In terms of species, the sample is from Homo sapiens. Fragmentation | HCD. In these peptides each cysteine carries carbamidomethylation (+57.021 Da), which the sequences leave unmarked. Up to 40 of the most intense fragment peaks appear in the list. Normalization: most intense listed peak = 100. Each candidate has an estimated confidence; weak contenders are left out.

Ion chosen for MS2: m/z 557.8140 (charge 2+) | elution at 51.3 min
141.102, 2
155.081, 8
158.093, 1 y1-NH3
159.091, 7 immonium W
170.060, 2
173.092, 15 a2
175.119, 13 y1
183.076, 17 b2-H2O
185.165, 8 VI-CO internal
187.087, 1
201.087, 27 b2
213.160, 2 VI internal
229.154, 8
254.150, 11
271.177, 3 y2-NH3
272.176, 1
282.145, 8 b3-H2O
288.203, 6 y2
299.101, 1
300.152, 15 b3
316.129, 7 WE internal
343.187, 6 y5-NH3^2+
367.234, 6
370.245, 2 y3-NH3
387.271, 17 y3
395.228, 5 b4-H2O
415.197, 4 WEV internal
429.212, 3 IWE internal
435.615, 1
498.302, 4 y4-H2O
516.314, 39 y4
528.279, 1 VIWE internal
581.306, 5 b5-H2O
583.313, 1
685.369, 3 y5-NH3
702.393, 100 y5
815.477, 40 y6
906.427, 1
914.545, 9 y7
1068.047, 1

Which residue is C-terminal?
Arginine (R).

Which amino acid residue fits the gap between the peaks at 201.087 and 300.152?
The peaks are 99.065 apart, matching valine (V) with residue mass 99.068.

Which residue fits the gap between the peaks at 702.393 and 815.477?
Gap of 113.084 observed, consistent with residue mass 113.084 for leucine or isoleucine (L/I).

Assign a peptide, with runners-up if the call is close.
EAVIWEVLR [99%]